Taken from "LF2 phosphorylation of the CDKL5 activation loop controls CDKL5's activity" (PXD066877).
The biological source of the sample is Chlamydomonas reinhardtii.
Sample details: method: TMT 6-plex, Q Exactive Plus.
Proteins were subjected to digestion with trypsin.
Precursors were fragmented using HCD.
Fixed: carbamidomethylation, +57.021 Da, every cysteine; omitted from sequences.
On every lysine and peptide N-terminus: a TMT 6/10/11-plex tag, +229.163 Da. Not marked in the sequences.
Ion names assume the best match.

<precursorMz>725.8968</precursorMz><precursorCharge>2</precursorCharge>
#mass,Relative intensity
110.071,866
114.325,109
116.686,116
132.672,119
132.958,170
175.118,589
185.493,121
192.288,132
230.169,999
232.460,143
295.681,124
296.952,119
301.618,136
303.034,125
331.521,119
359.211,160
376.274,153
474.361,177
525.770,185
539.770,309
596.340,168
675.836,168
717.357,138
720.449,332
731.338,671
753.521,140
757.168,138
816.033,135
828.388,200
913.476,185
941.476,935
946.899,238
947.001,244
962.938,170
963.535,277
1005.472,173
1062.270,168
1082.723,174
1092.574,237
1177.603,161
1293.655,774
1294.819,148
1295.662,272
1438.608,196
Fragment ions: imm(H) (110.071), y1 (175.118), whole tag (230.169), b1 (359.211), b8++ (539.770), y6 (720.449), b5 (731.338), b6 (828.388), a7 (913.476), b7 (941.476), y9 (963.535), y10 (1092.574), b9 (1177.603)
Candidates, best first: {"EEGGEPLHVVR": "very strong"}
Formula: C60[13C]4H104N17[15N]O20
Monoisotopic mass: 1449.7779 Da
Bonds covered: 8 of 10
Observed mass: 1449.779 Da